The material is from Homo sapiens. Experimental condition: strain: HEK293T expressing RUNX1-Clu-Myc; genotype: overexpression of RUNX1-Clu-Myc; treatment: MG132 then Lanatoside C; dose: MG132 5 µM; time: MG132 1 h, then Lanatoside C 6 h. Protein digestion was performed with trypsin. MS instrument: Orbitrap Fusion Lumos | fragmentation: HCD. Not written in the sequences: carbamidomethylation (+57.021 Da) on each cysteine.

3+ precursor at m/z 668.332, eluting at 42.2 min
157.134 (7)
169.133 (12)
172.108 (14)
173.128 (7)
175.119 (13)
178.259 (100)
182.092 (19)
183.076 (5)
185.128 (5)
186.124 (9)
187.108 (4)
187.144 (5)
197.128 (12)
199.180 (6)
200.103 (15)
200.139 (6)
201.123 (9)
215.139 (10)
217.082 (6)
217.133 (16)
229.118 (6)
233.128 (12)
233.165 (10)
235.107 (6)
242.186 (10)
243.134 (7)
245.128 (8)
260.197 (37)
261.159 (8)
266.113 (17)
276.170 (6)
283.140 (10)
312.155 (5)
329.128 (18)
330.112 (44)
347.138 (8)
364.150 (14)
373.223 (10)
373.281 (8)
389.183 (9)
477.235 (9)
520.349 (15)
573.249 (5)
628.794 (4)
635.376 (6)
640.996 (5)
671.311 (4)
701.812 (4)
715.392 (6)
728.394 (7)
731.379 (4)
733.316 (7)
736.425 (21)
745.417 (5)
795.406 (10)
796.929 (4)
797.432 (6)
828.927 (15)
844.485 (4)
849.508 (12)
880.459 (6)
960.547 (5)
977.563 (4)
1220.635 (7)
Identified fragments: 172.108 [a2], 182.092 [b2-H2O], 183.076 [b2-NH3], 187.144 [y3^2], 200.103 [b2], 242.186 [y2-H2O], 260.197 [y2], 283.140 [b3-CH4SO], 329.128 [b3-H2O], 330.112 [b3-NH3], 347.138 [b3], 364.150 [int. TDF], 373.223 [int. PFK], 373.281 [y3], 389.183 [int. M[Oxidation]QL], 477.235 [int. LTDF], 520.349 [y4], 573.249 [b5-H2O], 635.376 [y5], 733.316 [b12-H2O^2], 736.425 [y6], 796.929 [y13-CH4SO^2], 797.432 [y13-CH4SO^2 M+1], 828.927 [y13^2], 849.508 [y7], 960.547 [y8-NH3], 977.563 [y8], 1220.635 [y10-CH4SO]
What it could be:
- QAM[Oxidation]PFKCM[Oxidation]QLTDFILK, confident
Mods: oxidation on M3 and oxidation on M8
Calculated mass: 2001.9726 Da
Backbone bonds with an ion: 9 of 15
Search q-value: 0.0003
Protein: Large ribosomal subunit protein eL14 (RPL14, P50914)
Protein's organism: Homo sapiens
Measured neutral mass: 2001.974 Da